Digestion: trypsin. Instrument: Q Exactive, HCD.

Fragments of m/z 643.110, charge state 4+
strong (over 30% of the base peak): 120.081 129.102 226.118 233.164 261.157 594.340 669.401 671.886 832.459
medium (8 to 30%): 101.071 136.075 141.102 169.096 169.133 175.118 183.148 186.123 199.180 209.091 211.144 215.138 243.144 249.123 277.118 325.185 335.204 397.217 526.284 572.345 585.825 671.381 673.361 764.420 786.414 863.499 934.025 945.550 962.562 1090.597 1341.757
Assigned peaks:
ion	m/z
y1	175.118
y5	572.345
y6	669.401
y6++	335.204
y7	832.459
y8	945.550
y11	1341.757
y11++	671.381
y16++	934.025
y19++	1090.597
b2	261.157
a2	233.164
int. PL-CO	183.148
int. PL	211.144
int. NK	243.144
int. FE-CO	249.123
int. FE	277.118
int. PNK[Carbamidomethyl]	397.217
int. PLLSD	526.284
int. PNK[Carbamidomethyl]IY	673.361
imm. Q	101.071
imm. F	120.081
imm. Y	136.075
y11++ iso1	671.886
Match: IFEANKPLLSDPNK[Carbamidomethyl]IYPGQVLR [40%]